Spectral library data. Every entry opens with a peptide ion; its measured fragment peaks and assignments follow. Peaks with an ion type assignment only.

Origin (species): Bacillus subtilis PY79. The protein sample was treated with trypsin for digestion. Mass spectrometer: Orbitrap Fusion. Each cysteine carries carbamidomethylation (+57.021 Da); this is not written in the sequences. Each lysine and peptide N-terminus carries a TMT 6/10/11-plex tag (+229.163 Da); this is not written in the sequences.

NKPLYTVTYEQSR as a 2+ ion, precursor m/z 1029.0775
136.076; 63 [imm. Y],
158.092; 67 [y(1)-NH3],
175.119; 145 [y(1)],
230.170; 1000 [tag ion],
262.151; 79 [y(2)],
344.214; 186 [b(1)],
390.210; 189 [y(3)],
588.366; 248 [b(6)++],
673.478; 456 [a(2)],
682.318; 134 [y(5)],
688.421; 181 [b(8)++],
701.473; 418 [b(2)],
783.361; 169 [y(6)],
834.477; 86 [b(10)++],
857.471; 102 [y(12)++],
883.617; 97 [a(4)],
911.609; 102 [b(4)],
1074.677; 135 [b(5)],
1175.722; 101 [b(6)],
1356.682; 692 [y(11)],
1357.824; 353 [b(8)-H2O]
Match confidence: 99%